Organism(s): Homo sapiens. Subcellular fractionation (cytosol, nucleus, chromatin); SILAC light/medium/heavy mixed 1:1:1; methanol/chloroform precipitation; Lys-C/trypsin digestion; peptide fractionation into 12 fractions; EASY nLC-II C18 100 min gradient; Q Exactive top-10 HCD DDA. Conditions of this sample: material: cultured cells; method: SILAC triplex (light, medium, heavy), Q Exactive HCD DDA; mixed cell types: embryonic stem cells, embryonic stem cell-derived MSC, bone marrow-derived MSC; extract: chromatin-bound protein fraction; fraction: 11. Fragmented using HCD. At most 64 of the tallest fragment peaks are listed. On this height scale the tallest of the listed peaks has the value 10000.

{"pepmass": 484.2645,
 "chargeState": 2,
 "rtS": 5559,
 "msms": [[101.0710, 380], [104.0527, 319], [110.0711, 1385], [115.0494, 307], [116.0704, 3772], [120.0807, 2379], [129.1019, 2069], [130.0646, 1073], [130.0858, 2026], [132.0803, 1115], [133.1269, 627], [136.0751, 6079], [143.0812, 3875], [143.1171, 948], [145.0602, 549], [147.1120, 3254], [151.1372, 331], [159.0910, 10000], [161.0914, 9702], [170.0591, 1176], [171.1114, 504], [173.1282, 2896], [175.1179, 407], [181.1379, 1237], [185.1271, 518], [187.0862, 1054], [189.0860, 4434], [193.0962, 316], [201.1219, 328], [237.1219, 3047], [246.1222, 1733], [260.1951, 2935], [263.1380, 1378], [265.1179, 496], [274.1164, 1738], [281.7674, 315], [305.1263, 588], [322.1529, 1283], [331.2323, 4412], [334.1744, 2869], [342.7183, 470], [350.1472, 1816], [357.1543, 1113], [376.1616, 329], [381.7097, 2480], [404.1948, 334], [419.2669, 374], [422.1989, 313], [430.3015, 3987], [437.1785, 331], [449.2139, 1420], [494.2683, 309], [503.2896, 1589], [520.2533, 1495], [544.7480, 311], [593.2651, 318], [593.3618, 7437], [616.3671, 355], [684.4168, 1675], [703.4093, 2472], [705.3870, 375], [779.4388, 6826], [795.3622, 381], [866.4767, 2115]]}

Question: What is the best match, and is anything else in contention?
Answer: TSWYVALK
Confidence in the match: very high, 99%

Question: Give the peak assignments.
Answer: 129.10 y1-H2O, 130.09 y1-NH3, 136.08 imm Y, 143.12 internal VA-CO, 147.11 y1, 159.09 imm W, 161.09 a2, 171.11 internal VA, 185.13 internal AL, 189.09 b2, 246.12 internal SW-CO, 260.20 y2, 263.14 internal YV, 274.12 internal SW, 322.15 internal WY-CO, 331.23 y3, 334.17 internal YVA, 350.15 internal WY, 357.15 b3-H2O, 381.71 y6-NH3++, 430.30 y4, 437.18 internal SWY, 449.21 internal WYV, 520.25 internal WYVA, 593.36 y5, 779.44 y6, 866.48 y7

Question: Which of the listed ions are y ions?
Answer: y1, y2, y3, y4, y5, y6 and y7.